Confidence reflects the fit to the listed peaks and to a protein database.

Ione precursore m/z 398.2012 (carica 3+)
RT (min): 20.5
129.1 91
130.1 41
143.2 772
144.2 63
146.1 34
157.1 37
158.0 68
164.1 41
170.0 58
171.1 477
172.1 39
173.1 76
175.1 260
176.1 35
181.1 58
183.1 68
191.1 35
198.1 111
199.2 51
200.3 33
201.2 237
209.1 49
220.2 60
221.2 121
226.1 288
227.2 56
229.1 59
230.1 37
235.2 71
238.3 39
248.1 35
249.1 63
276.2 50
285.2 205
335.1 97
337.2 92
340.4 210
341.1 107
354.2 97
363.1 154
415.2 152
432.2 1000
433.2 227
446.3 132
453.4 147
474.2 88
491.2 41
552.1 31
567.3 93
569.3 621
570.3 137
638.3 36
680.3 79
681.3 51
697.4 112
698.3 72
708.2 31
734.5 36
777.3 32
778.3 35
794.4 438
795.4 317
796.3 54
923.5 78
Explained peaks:
m/z 175.1: y1 +R
m/z 335.1: y2 +C[+57.0215]
m/z 432.2: y3 +P
m/z 569.3: y4 +H
m/z 285.2: y4²⁺
m/z 697.4: y5 +Q
m/z 794.4: y6 +P
m/z 923.5: y7 +E
m/z 171.1: b2 +VA
m/z 157.1: y1-H2O
m/z 415.2: y3-NH3
m/z 680.3: y5-NH3
m/z 777.3: y6-NH3
m/z 453.4: y7-H2O²⁺
m/z 143.2: a2
m/z 433.2: y3 isotope
m/z 570.3: y4 isotope
Ranking:
* VAVEPQHPC[+57.0215]R (99%)
Modifications: carbamidomethylation on C9; Error: -0.1 ppm; Matched intensity: 57%; Precursor neutral mass: 1191.582 Da; Residues the ladder does not order: V1-A2

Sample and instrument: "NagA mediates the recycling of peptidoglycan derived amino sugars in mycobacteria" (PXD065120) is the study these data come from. The sample was obtained from Mycolicibacterium smegmatis. The sample: material: whole cells; medium: Middlebrook 7H9; time: mid-exponential phase (OD600 0.8); genotype: nagA deletion mutant. Peptides were generated by digestion with trypsin. Note that the instrument was Orbitrap Fusion. Low-resolution MS/MS; allow 0.5 m/z on fragment masses.